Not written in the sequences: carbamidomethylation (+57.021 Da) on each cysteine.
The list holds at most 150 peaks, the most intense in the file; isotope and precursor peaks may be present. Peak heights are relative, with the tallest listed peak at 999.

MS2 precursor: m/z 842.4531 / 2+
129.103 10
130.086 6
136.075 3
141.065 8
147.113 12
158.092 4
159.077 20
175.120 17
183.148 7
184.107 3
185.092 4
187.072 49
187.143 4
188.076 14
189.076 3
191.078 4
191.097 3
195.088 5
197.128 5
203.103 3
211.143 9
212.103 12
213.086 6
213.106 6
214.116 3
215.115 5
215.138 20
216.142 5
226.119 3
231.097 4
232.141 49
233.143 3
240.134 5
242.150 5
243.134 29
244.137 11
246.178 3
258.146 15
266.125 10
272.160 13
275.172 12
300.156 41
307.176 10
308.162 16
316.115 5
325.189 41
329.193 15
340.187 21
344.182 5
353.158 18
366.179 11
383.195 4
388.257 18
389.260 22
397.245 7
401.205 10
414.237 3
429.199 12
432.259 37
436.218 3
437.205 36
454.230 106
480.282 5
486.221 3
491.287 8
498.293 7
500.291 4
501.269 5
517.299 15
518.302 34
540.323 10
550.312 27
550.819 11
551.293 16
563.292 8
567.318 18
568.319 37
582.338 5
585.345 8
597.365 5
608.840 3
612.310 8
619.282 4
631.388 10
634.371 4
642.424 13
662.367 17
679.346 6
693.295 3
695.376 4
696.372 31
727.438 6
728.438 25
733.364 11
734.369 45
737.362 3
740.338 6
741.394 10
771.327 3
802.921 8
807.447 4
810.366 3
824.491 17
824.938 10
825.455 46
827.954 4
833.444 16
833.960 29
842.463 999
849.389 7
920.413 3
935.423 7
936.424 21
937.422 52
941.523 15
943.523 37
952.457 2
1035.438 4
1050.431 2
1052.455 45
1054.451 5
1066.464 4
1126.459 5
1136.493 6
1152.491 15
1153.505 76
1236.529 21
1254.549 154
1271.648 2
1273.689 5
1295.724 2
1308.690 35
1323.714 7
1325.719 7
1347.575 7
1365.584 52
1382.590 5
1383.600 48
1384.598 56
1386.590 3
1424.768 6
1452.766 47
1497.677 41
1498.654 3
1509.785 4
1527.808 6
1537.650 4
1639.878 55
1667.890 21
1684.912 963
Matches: {"LTGSPERPVLTTAEGR": 0.90}
Calculated monoisotopic mass: 1682.8951 Da
Precursor error: -2.1 ppm
Bonds covered: 8 of 15
From protein: 8-demethylnovobiocic acid synthase (novL4, A0ABY3Z7V1)
Location: 15-30
Measured neutral mass: 1682.892 Da
Annotation: 158.092 -> y1-NH3+; 175.120 -> y1+; 187.143 -> a2+; 197.128 -> b2-H2O+; 215.115 -> y2-NH3+; 215.138 -> b2+; 216.142 -> b2+ isotope; 232.141 -> y2+; 233.143 -> y2+ isotope; 272.160 -> b3+; 550.312 -> y10++; 567.318 -> b11-H2O++; 662.367 -> b13++; 741.394 -> b7+; 833.444 -> precursor-H2O++; 943.523 -> y9+; 1295.724 -> a13+; 1308.690 -> y12-NH3+; 1323.714 -> b13+; 1325.719 -> y12+; 1424.768 -> a14+; 1452.766 -> b14+; 1509.785 -> b15+

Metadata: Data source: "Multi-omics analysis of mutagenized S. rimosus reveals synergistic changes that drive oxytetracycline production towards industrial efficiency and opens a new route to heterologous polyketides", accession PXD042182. This sample is of Streptomyces rimosus subsp. rimosus origin. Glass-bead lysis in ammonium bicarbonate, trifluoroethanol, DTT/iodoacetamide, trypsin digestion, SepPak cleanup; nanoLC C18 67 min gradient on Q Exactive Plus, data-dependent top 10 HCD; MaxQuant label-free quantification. Conditions of this sample: material: cells. Digestion enzyme: trypsin. Note that fragments of known charge are reported as if singly charged.